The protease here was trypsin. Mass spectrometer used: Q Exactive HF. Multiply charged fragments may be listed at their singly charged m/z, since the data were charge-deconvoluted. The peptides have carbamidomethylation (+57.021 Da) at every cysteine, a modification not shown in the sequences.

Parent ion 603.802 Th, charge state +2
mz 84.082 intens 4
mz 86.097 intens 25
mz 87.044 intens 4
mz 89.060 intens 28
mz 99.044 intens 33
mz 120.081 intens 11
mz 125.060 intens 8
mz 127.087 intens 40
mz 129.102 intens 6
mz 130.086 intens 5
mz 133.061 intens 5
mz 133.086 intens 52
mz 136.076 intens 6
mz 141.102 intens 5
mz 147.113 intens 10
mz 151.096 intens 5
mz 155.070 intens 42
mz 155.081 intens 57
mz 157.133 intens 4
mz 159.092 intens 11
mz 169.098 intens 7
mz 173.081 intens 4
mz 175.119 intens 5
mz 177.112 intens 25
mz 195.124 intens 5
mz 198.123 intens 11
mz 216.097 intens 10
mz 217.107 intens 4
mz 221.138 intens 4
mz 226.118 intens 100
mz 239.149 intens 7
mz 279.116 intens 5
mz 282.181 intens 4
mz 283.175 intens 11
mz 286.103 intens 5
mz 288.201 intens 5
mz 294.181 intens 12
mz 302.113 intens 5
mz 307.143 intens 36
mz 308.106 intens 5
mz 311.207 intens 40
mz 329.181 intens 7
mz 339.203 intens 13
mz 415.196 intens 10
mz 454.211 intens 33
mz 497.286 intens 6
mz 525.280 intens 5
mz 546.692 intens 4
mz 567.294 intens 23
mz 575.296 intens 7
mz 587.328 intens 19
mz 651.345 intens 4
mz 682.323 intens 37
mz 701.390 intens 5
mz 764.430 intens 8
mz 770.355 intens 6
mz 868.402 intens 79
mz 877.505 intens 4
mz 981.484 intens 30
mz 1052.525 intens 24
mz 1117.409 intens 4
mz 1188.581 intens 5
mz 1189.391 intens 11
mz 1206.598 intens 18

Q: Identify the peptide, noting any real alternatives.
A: GPALWDIFCK (99%)

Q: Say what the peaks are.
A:
| m/z | ion |
|---|---|
| 147.113 | y1 |
| 307.143 | y2 |
| 454.211 | y3 |
| 567.294 | y4 |
| 682.323 | y5 |
| 868.402 | y6 |
| 981.484 | y7 |
| 1052.525 | y8 |
| 575.296 | y9(2+) |
| 155.081 | b2 |
| 226.118 | b3 |
| 339.203 | b4 |
| 525.280 | b5 |
| 129.102 | y1-H2O |
| 130.086 | y1-NH3 |
| 127.087 | a2 |
| 198.123 | a3 |
| 311.207 | a4 |
| 497.286 | a5 |
| 1206.598 | precursor |
| 141.102 | int. PA-CO |
| 169.098 | int. PA |
| 282.181 | int. PAL |
| 302.113 | int. WD |
| 308.106 | int. FC |
| 415.196 | int. LWD |
| 84.082 | imm K-NH3 |
| 86.097 | imm L/I |
| 120.081 | imm F |
| 159.092 | imm W |

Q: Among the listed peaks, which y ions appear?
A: y1, y2, y3, y4, y5, y6, y7, y8 and y9.

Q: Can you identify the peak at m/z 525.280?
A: The m/z 525.280 peak is b5, meaning the first 5 residues (GPALW), charge 1+.